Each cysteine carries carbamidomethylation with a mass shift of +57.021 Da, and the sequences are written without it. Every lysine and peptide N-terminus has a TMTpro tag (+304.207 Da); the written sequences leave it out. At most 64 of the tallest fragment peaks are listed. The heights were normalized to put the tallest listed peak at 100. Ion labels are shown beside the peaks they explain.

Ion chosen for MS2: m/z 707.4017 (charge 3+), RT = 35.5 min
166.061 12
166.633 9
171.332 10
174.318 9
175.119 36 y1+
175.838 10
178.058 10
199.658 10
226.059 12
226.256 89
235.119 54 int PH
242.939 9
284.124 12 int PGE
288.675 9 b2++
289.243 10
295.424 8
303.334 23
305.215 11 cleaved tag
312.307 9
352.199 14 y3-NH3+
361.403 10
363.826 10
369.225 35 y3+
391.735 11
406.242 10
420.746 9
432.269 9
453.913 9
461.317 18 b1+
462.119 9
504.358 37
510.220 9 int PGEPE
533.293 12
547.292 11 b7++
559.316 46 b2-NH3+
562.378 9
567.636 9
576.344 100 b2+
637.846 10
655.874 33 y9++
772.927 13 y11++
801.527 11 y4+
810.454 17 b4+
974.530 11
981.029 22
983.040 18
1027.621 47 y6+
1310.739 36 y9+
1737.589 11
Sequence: RDPHPGEPEKPPR (0.99)
Modifications: only the fixed ones
Monoisotopic mass: 2119.1784 Da
Precursor error: +2.3 ppm
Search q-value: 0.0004
Measured neutral mass: 2119.183 Da
Order not shown by the fragments: P3-H4, P5-E7, P8-E9

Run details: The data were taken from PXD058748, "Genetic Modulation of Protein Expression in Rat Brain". The specimen is from Rattus norvegicus. Conditions of this sample: material: whole brain. The proteins had been digested by trypsin. Mass spectrometer Orbitrap Fusion, fragmentation HCD.